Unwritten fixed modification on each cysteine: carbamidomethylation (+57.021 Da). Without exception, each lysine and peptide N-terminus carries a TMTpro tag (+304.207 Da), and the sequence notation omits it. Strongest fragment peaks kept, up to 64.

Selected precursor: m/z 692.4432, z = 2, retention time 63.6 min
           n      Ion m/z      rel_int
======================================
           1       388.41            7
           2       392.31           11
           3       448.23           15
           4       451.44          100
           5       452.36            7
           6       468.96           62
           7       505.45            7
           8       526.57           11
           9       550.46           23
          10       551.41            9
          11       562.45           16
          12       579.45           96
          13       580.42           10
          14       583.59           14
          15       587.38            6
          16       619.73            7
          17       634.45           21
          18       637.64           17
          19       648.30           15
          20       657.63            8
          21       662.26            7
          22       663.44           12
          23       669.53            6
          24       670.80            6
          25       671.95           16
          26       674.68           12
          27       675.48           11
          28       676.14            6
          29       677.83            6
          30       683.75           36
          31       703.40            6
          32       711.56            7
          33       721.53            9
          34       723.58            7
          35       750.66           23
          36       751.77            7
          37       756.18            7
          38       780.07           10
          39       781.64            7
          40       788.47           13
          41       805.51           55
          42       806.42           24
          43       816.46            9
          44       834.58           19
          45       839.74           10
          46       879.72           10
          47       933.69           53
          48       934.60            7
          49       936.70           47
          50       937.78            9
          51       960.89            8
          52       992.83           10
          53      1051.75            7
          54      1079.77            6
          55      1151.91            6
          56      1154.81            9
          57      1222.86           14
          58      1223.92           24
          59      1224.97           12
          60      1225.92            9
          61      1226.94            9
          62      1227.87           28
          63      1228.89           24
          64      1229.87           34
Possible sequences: {"SLESIVK": "99%"}
Elemental formula: C50[13C]14H112N10[15N]4O18; Mass error: +6.4 ppm; Protein match: Telomere-associated protein RIF1 (RIF1, Q5UIP0); Position in protein: 533-539; Protein's organism: Homo sapiens; Order not shown by the fragments: none
Marked peaks:
  392.31 b_1+
  451.44 y_1+
  452.36 y_1+ iso1
  505.45 b_2+
  550.46 y_2+
  551.41 y_2+ iso1
  634.45 b_3+
  663.44 y_3+
  683.75 p-H2O++
  703.40 b_4-H2O+
  721.53 b_4+
  750.66 y_4+
  751.77 y_4+ iso1
  834.58 b_5+
  879.72 y_5+
  933.69 b_6+
  934.60 b_6+ iso1
  992.83 y_6+

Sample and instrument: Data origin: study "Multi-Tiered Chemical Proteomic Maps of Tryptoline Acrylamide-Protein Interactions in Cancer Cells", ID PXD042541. The sample is from Homo sapiens. The sample: strain: Ramos; material: cells. Digestion enzyme: trypsin. The fragments were produced by CID. Fragment tolerance: 0.5 m/z.